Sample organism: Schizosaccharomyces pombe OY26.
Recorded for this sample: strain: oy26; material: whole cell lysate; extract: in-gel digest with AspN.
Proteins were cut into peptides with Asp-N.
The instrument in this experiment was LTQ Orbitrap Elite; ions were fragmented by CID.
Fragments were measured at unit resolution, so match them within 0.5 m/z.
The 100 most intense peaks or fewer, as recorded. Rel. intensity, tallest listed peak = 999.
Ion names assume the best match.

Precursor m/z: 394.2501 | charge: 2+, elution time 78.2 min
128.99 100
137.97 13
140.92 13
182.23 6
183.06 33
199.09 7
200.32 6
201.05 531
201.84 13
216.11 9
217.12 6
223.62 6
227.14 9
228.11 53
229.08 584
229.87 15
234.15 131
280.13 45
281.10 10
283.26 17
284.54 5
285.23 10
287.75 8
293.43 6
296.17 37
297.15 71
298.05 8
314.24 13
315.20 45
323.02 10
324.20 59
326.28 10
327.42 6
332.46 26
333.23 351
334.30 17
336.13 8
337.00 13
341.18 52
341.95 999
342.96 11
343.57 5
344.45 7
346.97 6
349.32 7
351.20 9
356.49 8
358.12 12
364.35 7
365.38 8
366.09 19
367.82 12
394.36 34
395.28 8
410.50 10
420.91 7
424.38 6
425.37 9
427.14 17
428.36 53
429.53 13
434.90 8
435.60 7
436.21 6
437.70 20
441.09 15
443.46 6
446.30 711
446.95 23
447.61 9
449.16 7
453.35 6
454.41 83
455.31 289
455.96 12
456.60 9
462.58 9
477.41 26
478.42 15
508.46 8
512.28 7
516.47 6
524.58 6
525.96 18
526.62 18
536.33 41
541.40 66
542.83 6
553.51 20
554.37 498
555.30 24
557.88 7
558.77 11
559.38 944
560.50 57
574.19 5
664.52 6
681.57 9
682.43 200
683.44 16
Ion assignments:
| m/z | ion |
|---|---|
| 234.15 | y(2) +KS |
| 333.23 | y(3) +V |
| 446.30 | y(4) +L |
| 559.38 | y(5) +L |
| 280.13 | y(5) 2+ |
| 229.08 | b(2) +DL |
| 455.31 | b(4) +LL |
| 554.37 | b(5) +V |
| 682.43 | b(6) +K |
| 341.95 | b(6) 2+ |
| 315.20 | y(3)-H2O |
| 428.36 | y(4)-H2O |
| 541.40 | y(5)-H2O |
| 324.20 | b(3)-H2O |
| 536.33 | b(5)-H2O |
| 201.05 | a(2) |
| 429.53 | y(4)-H2O 13C |
| 555.30 | b(5) 13C |
| 560.50 | y(5) 13C |
| 683.44 | b(6) 13C |
Possible peptides:
#1 DLLLVKS | 99%
Elemental formula: C36H66N8O11; Precursor error: +0.7 ppm; Share of listed intensity explained: 82%; Cleavages seen: 5 of 6; From protein: Probable UTP--glucose-1-phosphate uridylyltransferase (fyu1, P78811); Location: 398-404; Precursor neutral mass: 786.486 Da; Residues whose order the peaks leave open: D1-L2